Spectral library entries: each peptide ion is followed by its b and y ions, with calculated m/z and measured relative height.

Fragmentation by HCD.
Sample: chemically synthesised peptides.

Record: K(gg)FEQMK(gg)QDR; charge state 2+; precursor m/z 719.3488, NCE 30
MZ 175.119 rel 190 label y1
MZ 390.214 rel 190 label b2
MZ 418.204 rel 190 label y3
MZ 519.256 rel 180 label b3
MZ 660.342 rel 310 label y4
MZ 778.355 rel 120 label b5
MZ 791.383 rel 270 label y5
MZ 919.441 rel 460 label y6
MZ 1048.484 rel 1000 label y7
MZ 1195.552 rel 260 label y8

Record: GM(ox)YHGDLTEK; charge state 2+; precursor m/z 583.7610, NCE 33
MZ 147.113 rel 780 label y1
MZ 205.064 rel 480 label b2
MZ 276.155 rel 230 label y2
MZ 377.203 rel 220 label y3
MZ 400.201 rel 620 label y7^2
MZ 481.733 rel 470 label y8^2
MZ 490.287 rel 340 label y4
MZ 505.186 rel 170 label b4
MZ 555.250 rel 50 label y9^2
MZ 605.314 rel 110 label y5
MZ 662.336 rel 1000 label y6
MZ 677.235 rel 220 label b6
MZ 790.319 rel 180 label b7
MZ 799.394 rel 750 label y7
MZ 891.367 rel 80 label b8
MZ 962.458 rel 390 label y8
MZ 1020.409 rel 100 label b9

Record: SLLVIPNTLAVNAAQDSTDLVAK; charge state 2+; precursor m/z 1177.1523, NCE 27
MZ 147.113 rel 10 label y1
MZ 201.123 rel 80 label b2
MZ 218.150 rel 60 label y2
MZ 314.207 rel 490 label b3
MZ 317.218 rel 40 label y3
MZ 413.276 rel 1000 label b4
MZ 430.302 rel 20 label y4
MZ 526.360 rel 270 label b5
MZ 545.329 rel 20 label y5
MZ 733.409 rel 40 label y7
MZ 838.503 rel 30 label b8
MZ 848.436 rel 40 label y8
MZ 914.476 rel 580 label y18^2
MZ 951.587 rel 20 label b9
MZ 971.018 rel 180 label y19^2
MZ 976.495 rel 40 label y9
MZ 1022.624 rel 20 label b10
MZ 1047.532 rel 80 label y10
MZ 1118.569 rel 60 label y11
MZ 1121.693 rel 20 label b11
MZ 1232.612 rel 210 label y12
MZ 1331.680 rel 90 label y13
MZ 1402.717 rel 150 label y14
MZ 1515.801 rel 50 label y15
MZ 1616.849 rel 20 label y16
MZ 1730.892 rel 10 label y17
MZ 1827.945 rel 680 label y18
MZ 1941.029 rel 50 label y19

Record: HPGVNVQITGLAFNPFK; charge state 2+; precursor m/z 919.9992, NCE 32
MZ 147.113 rel 100 label y1
MZ 235.119 rel 1000 label b2
MZ 292.140 rel 30 label b3
MZ 294.181 rel 130 label y2
MZ 391.234 rel 660 label y3
MZ 473.759 rel 20 label b9^2
MZ 502.270 rel 30 label b10^2
MZ 505.277 rel 180 label y4
MZ 558.812 rel 60 label b11^2
MZ 594.330 rel 60 label b12^2
MZ 604.320 rel 60 label b6
MZ 652.345 rel 110 label y5
MZ 723.382 rel 110 label y6
MZ 732.379 rel 50 label b7
MZ 836.466 rel 30 label y7
MZ 845.463 rel 50 label b8
MZ 851.470 rel 160 label y16^2
MZ 893.488 rel 100 label y8
MZ 946.510 rel 30 label b9
MZ 994.536 rel 180 label y9
MZ 1003.532 rel 80 label b10
MZ 1107.620 rel 90 label y10
MZ 1116.616 rel 60 label b11
MZ 1187.653 rel 100 label b12
MZ 1235.678 rel 120 label y11
MZ 1334.747 rel 90 label y12
MZ 1448.790 rel 130 label y13
MZ 1547.858 rel 20 label y14
MZ 1604.880 rel 130 label y15
MZ 1701.932 rel 30 label y16

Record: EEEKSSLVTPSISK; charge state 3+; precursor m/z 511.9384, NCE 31
MZ 147.113 rel 50 label y1
MZ 234.145 rel 170 label y2
MZ 259.092 rel 30 label b2
MZ 266.160 rel 310 label y5^2
MZ 316.684 rel 110 label y6^2
MZ 347.229 rel 100 label y3
MZ 388.135 rel 10 label b3
MZ 434.261 rel 170 label y4
MZ 516.230 rel 20 label b4
MZ 531.314 rel 1000 label y5
MZ 603.262 rel 20 label b5
MZ 632.361 rel 630 label y6
MZ 690.294 rel 50 label b6
MZ 731.430 rel 170 label y7
MZ 803.378 rel 140 label b7
MZ 902.447 rel 40 label b8
MZ 1018.578 rel 20 label y10

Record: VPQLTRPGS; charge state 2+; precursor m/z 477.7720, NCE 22
MZ 197.128 rel 60 label b2
MZ 260.124 rel 36 label y3
MZ 325.187 rel 24 label b3
MZ 379.711 rel 48 label y7^2
MZ 416.225 rel 12 label y4
MZ 428.238 rel 1000 label y8^2
MZ 438.271 rel 24 label b4
MZ 517.273 rel 72 label y5
MZ 630.357 rel 84 label y6
MZ 695.420 rel 36 label b6
MZ 758.416 rel 145 label y7
MZ 855.468 rel 24 label y8

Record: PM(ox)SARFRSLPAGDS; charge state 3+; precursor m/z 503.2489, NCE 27
MZ 106.050 rel 370 label y1
MZ 221.077 rel 180 label y2
MZ 245.095 rel 30 label b2
MZ 278.098 rel 20 label y3
MZ 446.188 rel 40 label y5
MZ 475.237 rel 20 label b8^2
MZ 531.779 rel 140 label b9^2
MZ 580.306 rel 30 label b10^2
MZ 588.810 rel 10 label y11^2
MZ 615.824 rel 330 label b11^2
MZ 632.326 rel 140 label y12^2
MZ 644.335 rel 570 label b12^2
MZ 701.848 rel 1000 label b13^2
MZ 705.843 rel 150 label y13^2
MZ 706.334 rel 100 label b6

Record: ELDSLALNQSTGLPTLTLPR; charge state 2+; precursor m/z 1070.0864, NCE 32
MZ 175.119 rel 40 label y1
MZ 243.134 rel 60 label b2
MZ 272.172 rel 370 label y2
MZ 358.161 rel 60 label b3
MZ 385.256 rel 170 label y3
MZ 445.193 rel 100 label b4
MZ 486.303 rel 190 label y4
MZ 558.277 rel 60 label b5
MZ 599.388 rel 80 label y5
MZ 629.314 rel 170 label b6
MZ 700.435 rel 30 label y6
MZ 742.398 rel 50 label b7
MZ 797.488 rel 1000 label y7
MZ 856.441 rel 20 label b8
MZ 910.572 rel 100 label y8
MZ 967.594 rel 300 label y9
MZ 984.500 rel 30 label b9
MZ 1068.641 rel 270 label y10
MZ 1155.673 rel 500 label y11
MZ 1283.732 rel 270 label y12
MZ 1397.775 rel 590 label y13
MZ 1510.859 rel 330 label y14
MZ 1581.896 rel 280 label y15
MZ 1694.980 rel 20 label y16

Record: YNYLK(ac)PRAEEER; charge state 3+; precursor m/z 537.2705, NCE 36
MZ 175.119 rel 260 label y1
MZ 278.114 rel 240 label b2
MZ 304.162 rel 140 label y2
MZ 433.204 rel 50 label y3
MZ 441.177 rel 30 label b3
MZ 443.723 rel 350 label y7^2
MZ 528.775 rel 470 label y8^2
MZ 562.247 rel 10 label y4
MZ 585.317 rel 530 label y9^2
MZ 633.284 rel 50 label y5
MZ 666.849 rel 1000 label y10^2
MZ 723.870 rel 640 label y11^2
MZ 724.366 rel 210 label b5
MZ 886.438 rel 10 label y7

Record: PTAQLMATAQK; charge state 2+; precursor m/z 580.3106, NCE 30
MZ 147.113 rel 280 label y1
MZ 199.108 rel 550 label b2
MZ 270.145 rel 160 label b3
MZ 275.171 rel 160 label y2
MZ 346.208 rel 220 label y3
MZ 398.203 rel 410 label b4
MZ 447.256 rel 290 label y4
MZ 511.287 rel 210 label b5
MZ 518.293 rel 430 label y5
MZ 642.328 rel 110 label b6
MZ 649.334 rel 680 label y6
MZ 713.365 rel 110 label b7
MZ 762.418 rel 610 label y7
MZ 814.413 rel 60 label b8
MZ 885.450 rel 30 label b9
MZ 890.476 rel 330 label y8
MZ 961.514 rel 1000 label y9
MZ 1013.508 rel 20 label b10
MZ 1062.561 rel 650 label y10

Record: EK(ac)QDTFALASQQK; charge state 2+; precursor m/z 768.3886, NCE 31
MZ 147.113 rel 130 label y1
MZ 275.171 rel 210 label y2
MZ 300.155 rel 550 label b2
MZ 403.230 rel 160 label y3
MZ 428.214 rel 130 label b3
MZ 490.262 rel 860 label y4
MZ 561.299 rel 1000 label y5
MZ 644.289 rel 30 label b5
MZ 674.383 rel 720 label y6
MZ 703.867 rel 40 label y12^2
MZ 745.420 rel 910 label y7
MZ 862.394 rel 30 label b7
MZ 892.489 rel 720 label y8
MZ 993.536 rel 560 label y9
MZ 1108.563 rel 750 label y10
MZ 1236.622 rel 670 label y11

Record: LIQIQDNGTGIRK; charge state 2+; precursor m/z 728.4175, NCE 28
MZ 227.175 rel 286 label b2
MZ 355.234 rel 857 label b3
MZ 615.333 rel 1000 label y11^2
MZ 631.389 rel 286 label y6
MZ 671.875 rel 286 label y12^2
MZ 711.404 rel 143 label b6
MZ 745.432 rel 428 label y7
MZ 860.458 rel 428 label y8
MZ 988.517 rel 857 label y9
MZ 1101.601 rel 571 label y10
MZ 1229.660 rel 428 label y11

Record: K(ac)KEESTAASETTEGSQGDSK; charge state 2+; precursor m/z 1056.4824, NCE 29
MZ 234.145 rel 650 label y2
MZ 299.208 rel 1000 label b2
MZ 406.193 rel 170 label y4
MZ 428.250 rel 230 label b3
MZ 557.293 rel 180 label b4
MZ 678.305 rel 670 label y7
MZ 807.348 rel 180 label y8
MZ 816.410 rel 250 label b7
MZ 887.447 rel 610 label b8
MZ 908.396 rel 140 label y9
MZ 939.914 rel 180 label b18^2
MZ 1009.443 rel 240 label y10
MZ 1103.521 rel 140 label b10
MZ 1138.486 rel 200 label y11
MZ 1225.518 rel 940 label y12
MZ 1296.555 rel 670 label y13
MZ 1367.592 rel 260 label y14
MZ 1468.640 rel 270 label y15
MZ 1555.672 rel 240 label y16
MZ 1684.714 rel 180 label y17
MZ 1813.757 rel 200 label y18

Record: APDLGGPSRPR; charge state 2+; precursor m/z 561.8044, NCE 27
MZ 169.097 rel 20 label b2
MZ 175.119 rel 40 label y1
MZ 272.172 rel 80 label y2
MZ 284.124 rel 80 label b3
MZ 335.193 rel 20 label y6^2
MZ 363.704 rel 30 label y7^2
MZ 397.208 rel 40 label b4
MZ 420.246 rel 1000 label y8^2
MZ 454.230 rel 10 label b5
MZ 477.759 rel 300 label y9^2
MZ 511.251 rel 20 label b6
MZ 526.286 rel 160 label y10^2
MZ 612.358 rel 30 label y5
MZ 669.379 rel 20 label y6
MZ 726.401 rel 90 label y7
MZ 839.485 rel 20 label y8
MZ 851.437 rel 60 label b9
MZ 948.490 rel 20 label b10
MZ 954.512 rel 30 label y9